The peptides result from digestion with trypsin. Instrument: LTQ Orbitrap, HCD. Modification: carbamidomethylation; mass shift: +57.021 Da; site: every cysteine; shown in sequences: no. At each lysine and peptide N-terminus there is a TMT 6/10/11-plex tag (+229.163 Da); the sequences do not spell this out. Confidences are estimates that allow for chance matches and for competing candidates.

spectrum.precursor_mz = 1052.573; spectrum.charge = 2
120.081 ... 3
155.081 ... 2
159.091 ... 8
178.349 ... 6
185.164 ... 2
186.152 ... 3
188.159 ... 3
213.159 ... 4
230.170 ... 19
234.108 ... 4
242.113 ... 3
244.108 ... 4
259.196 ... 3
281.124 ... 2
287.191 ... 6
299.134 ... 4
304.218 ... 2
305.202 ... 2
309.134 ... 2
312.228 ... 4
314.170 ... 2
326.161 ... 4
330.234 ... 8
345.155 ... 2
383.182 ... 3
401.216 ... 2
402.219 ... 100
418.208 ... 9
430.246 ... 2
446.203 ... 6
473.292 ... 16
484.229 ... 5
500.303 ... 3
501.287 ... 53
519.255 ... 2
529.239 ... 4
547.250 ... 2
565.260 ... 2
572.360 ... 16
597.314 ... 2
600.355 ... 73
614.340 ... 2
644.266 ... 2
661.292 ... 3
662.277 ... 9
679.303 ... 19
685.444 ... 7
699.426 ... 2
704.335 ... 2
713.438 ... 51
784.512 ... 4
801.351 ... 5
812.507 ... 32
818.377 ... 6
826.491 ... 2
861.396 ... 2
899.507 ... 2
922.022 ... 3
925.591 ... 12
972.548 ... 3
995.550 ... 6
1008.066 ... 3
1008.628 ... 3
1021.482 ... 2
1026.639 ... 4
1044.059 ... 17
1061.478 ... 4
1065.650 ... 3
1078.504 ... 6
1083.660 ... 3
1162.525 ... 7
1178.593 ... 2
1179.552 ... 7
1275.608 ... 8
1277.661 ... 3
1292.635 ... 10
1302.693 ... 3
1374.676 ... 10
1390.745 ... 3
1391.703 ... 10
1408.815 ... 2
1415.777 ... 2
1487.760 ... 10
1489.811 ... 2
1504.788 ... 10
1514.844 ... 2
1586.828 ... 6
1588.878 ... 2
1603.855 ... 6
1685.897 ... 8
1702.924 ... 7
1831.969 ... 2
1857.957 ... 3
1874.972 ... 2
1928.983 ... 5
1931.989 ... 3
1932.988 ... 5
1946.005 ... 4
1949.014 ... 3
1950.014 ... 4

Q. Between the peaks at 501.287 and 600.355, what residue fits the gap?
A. A difference of 99.068 is observed; it matches valine (V), residue mass 99.068.

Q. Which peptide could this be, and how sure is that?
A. GDVVIVLTGWRPGSGFTN
Conf.: 99%

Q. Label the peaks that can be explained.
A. 120.081 imm(F) | 155.081 internal-PG | 159.091 imm(W) | 185.164 internal-VI-CO | 213.159 internal-VI | 230.170 intact tag | 234.108 y2 | 242.113 internal-PGS | 244.108 internal-GW | 259.196 a1 | 287.191 b1 | 299.134 internal-PGSG | 312.228 internal-VVI | 314.170 internal-DVV | 345.155 internal-TGW | 402.219 b2 | 446.203 internal-PGSGF | 473.292 a3 | 501.287 b3 | 547.250 internal-PGSGFT | 572.360 a4 | 600.355 b4 | 661.292 y7-H2O | 662.277 y7-NH3 | 679.303 y7 | 685.444 a5 | 713.438 b5 | 784.512 a6 | 812.507 b6 | 818.377 y8-NH3 | 925.591 b7 | 1008.628 b8-H2O | 1021.482 y9 | 1026.639 b8 | 1044.059 parent-NH3++ | 1061.478 y10-NH3 | 1065.650 b9-H2O | 1078.504 y10 | 1083.660 b9 | 1162.525 y11-NH3 | 1179.552 y11 | 1275.608 y12-NH3 | 1292.635 y12 | 1374.676 y13-NH3 | 1391.703 y13 | 1408.815 b11-NH3 | 1487.760 y14-NH3 | 1504.788 y14 | 1586.828 y15-NH3 | 1603.855 y15 | 1685.897 y16-NH3 | 1702.924 y16

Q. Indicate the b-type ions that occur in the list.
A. b1, b2, b3, b4, b5, b6, b7, b8 and b9.

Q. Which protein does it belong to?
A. Pyruvate kinase PKM (PKM, P14618, Homo sapiens), residues 506 to 523 (not unique: other genes encoding it, 1).